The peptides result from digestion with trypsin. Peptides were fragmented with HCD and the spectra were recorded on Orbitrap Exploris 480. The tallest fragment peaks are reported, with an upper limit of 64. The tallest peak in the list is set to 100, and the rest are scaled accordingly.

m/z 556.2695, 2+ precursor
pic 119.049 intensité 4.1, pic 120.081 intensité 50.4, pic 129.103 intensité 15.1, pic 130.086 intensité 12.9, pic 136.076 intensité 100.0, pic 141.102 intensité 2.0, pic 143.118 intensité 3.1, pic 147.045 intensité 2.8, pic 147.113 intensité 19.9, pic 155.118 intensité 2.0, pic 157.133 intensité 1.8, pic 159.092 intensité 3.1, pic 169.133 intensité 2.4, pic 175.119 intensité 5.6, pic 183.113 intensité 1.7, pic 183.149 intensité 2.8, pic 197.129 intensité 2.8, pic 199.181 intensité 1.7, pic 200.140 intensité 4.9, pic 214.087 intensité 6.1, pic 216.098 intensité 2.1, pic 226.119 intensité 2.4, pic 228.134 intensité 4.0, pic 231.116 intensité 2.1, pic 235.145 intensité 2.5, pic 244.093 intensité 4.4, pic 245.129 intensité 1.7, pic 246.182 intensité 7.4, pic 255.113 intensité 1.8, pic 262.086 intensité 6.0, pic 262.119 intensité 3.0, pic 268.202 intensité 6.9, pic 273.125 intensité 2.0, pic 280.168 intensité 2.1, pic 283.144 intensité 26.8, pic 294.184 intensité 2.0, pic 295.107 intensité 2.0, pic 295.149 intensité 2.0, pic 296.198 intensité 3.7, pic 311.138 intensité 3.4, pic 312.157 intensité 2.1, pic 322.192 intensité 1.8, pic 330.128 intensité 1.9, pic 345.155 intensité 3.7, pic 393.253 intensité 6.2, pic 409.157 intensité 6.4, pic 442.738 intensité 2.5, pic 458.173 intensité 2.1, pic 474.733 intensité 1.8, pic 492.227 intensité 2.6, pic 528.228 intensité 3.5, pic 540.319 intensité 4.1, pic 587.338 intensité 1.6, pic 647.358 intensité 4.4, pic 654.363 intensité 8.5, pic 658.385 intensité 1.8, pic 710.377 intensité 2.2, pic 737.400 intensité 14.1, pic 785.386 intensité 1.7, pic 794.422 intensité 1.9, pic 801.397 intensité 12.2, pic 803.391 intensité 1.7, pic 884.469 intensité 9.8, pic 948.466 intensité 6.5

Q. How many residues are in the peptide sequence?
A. It has 8 residues.

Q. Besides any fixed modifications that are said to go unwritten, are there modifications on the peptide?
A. Yes. Modification entry: oxidation on M3.

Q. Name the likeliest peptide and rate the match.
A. YFM[+15.9949]NFFVK, 99%

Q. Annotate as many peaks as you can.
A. 136.076 (Y immonium) | 120.081 (F immonium) | 283.144 (a2) | 147.113 (y1) | 129.103 (y1-H2O) | 737.400 (y6-CH4SO) | 130.086 (y1-NH3) | 801.397 (y6) | 884.469 (y7-CH4SO) | 654.363 (y5) | 246.182 (y2) | 948.466 (y7) | 409.157 (int FM[+15.9949]N) | 393.253 (y3) | 262.086 (int M[+15.9949]N) | 540.319 (y4) | 311.138 (b2) | 262.119 (int NF) | 442.738 (y7-CH4SO++) | 458.173 (b3) | 474.733 (y7++)

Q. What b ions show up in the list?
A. b2 and b3.